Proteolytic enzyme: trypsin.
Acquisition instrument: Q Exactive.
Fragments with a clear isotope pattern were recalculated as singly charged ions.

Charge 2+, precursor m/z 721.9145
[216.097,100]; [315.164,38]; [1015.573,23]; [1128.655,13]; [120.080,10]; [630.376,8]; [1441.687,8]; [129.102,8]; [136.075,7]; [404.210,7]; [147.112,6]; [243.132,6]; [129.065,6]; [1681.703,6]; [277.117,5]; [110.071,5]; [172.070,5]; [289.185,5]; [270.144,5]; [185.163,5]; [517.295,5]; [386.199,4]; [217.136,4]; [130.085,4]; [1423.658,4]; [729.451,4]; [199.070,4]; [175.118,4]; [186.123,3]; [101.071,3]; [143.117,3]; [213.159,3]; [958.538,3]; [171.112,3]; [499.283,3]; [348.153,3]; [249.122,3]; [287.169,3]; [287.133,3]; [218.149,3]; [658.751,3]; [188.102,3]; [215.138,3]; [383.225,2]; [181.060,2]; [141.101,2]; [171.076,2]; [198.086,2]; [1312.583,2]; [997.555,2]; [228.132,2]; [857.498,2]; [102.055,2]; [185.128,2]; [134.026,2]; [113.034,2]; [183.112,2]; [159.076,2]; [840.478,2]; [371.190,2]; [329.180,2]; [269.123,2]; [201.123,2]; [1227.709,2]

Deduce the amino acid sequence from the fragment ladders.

With m/z 721.9145 and charge 2+, the precursor has a neutral mass of 1441.814 Da.

y ions: C-terminus first, starting mass water plus a proton (19.018):
y1 147.112: +128.094 = K
y2 218.149: +71.037 = A
y3 289.185: +71.036 = A
y4 404.210: +115.025 = D
y5 517.295: +113.085 = L/I
y6 630.376: +113.081 = L/I
y7 729.451: +99.075 = V
y8 857.498: +128.047 = Q
y10 1015.573: +158.075 = maybe A + S, or G + T; order not shown
y11 1128.655: +113.082 = L/I
y12 1227.709: +99.054 = V
MH+ - last y ion: 215.11 = maybe K + S; order not shown

The b ions, taken from the N-terminus, build up from a proton (1.007):
b2 216.097: +215.090 = maybe N + T, or Q + S; order not shown
b3 315.164: +99.067 = V

That gives <gap 215.090>VL<gap 158.075>QVLLDAAK; these steps do not settle the rest. L = Leu or Ile.

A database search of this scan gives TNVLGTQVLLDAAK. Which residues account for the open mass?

TN accounts for the 215.090 gap (calc. 215.091).
GT accounts for the 158.075 gap (calc. 158.069).
The whole peptide comes to 1441.814 Da, against 1441.814 measured.

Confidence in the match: almost certain, 99%
Marked peaks: y1 at 147.11, y2 at 218.15, y3 at 289.19, y4 at 404.21, y5 at 517.30, y6 at 630.38, y7 at 729.45, y8 at 857.50, y10 at 1015.57, y11 at 1128.66, y12 at 1227.71, b2 at 216.10, b3 at 315.16, y1-H2O at 129.10, y1-NH3 at 130.09, y2-NH3 at 201.12, y4-H2O at 386.20, y5-H2O at 499.28, y8-NH3 at 840.48, y10-H2O at 997.56, b2-H2O at 198.09, b2-NH3 at 199.07, a2 at 188.10, a3 at 287.17, int(LG-CO) at 143.12, int(GT) at 159.08, int(LG) at 171.11, int(VL-CO) at 185.16, int(VL) at 213.16, int(QV) at 228.13, int(GTQ-H2O) at 269.12, int(GTQ) at 287.13, int(TQV) at 329.18, int(LDAA) at 371.19, Imm-Q at 101.07